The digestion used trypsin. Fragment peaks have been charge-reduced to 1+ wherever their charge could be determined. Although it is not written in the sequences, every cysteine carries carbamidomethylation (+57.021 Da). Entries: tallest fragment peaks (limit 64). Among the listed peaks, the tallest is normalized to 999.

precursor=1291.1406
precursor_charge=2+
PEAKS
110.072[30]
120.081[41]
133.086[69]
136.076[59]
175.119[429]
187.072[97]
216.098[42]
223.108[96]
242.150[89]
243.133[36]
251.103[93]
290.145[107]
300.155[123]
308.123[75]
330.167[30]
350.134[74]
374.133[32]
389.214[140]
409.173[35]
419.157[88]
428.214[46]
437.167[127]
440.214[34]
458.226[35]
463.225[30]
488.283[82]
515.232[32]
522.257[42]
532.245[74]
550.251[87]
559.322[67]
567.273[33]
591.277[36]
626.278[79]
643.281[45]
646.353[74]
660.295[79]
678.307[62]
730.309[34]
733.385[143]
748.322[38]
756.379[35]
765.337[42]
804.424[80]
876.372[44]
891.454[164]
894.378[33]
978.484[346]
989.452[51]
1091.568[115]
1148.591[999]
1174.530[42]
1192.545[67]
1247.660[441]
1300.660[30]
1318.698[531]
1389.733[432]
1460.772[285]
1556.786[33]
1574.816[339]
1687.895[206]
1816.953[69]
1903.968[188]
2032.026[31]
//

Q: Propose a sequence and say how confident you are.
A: SYGELQSELNAAAVGLSSASSAVVDR
P(correct): 0.99
Other possibilities: none close

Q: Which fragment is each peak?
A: 136.076 is Y immonium | 175.119 is y1 | 187.072 is GE internal | 216.098 is QS internal | 223.108 is a2 | 242.150 is LQ internal | 243.133 is EL internal | 251.103 is b2 | 290.145 is y2 | 300.155 is GEL internal | 308.123 is b3 | 330.167 is SEL internal | 350.134 is YGE internal | 389.214 is y3 | 409.173 is a4 | 419.157 is b4-H2O | 428.214 is GELQ internal | 437.167 is b4 | 458.226 is ELQS internal | 488.283 is y4 | 522.257 is a5 | 532.245 is b5-H2O | 550.251 is b5 | 559.322 is y5 | 646.353 is y6 | 660.295 is b6-H2O | 678.307 is b6 | 733.385 is y7 | 748.322 is b7-NH3 | 765.337 is b7 | 804.424 is y8 | 876.372 is b8-H2O | 891.454 is y9 | 894.378 is b8 | 978.484 is y10 | 989.452 is b9-H2O | 1091.568 is y11 | 1148.591 is y12 | 1174.530 is b11-H2O | 1192.545 is b11 | 1247.660 is y13 | 1318.698 is y14 | 1389.733 is y15 | 1460.772 is y16 | 1574.816 is y17 | 1687.895 is y18 | 1816.953 is y19 | 1903.968 is y20 | 2032.026 is y21

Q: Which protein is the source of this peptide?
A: Talin-1 (LOC118280010, A0A9R0F135, Spodoptera frugiperda), residues 1252 to 1277; number of other genes with the same peptide: 1.